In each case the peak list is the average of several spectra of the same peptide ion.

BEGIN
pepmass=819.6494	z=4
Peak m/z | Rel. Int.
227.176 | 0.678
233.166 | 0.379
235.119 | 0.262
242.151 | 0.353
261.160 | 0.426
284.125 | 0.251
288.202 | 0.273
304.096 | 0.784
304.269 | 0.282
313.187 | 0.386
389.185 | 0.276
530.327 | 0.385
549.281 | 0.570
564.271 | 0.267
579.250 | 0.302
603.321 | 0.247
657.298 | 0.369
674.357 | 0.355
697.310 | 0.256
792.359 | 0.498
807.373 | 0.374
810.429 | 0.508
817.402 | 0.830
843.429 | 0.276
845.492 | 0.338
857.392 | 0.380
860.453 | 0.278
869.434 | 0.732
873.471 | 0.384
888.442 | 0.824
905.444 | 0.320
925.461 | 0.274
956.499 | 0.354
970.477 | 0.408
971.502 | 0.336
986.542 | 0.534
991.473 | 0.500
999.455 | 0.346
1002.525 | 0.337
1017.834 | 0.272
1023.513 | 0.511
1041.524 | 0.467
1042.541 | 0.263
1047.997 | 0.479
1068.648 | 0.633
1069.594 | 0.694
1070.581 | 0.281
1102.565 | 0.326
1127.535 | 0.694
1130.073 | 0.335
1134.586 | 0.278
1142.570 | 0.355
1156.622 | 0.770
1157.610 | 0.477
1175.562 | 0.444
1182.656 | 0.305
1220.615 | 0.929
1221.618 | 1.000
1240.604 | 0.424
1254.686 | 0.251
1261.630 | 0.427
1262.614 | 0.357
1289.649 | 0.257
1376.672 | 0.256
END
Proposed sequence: HPDTQLN(+0.98)YANEFDLNIKGWLLNEPNYR [80%]
Peak identities: y4 = 549.281, y6 +NE = 792.359, y7 +L = 905.444, y10 +GWL = 1261.630, b2 +HP = 235.119, b5 +DTQ = 579.250, b7 +LN(+0.98) = 807.373, b17-NH3 2+ = 999.455, y10 M+1 = 1262.614

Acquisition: Species: Escherichia coli. Note that fragmentation was by HCD.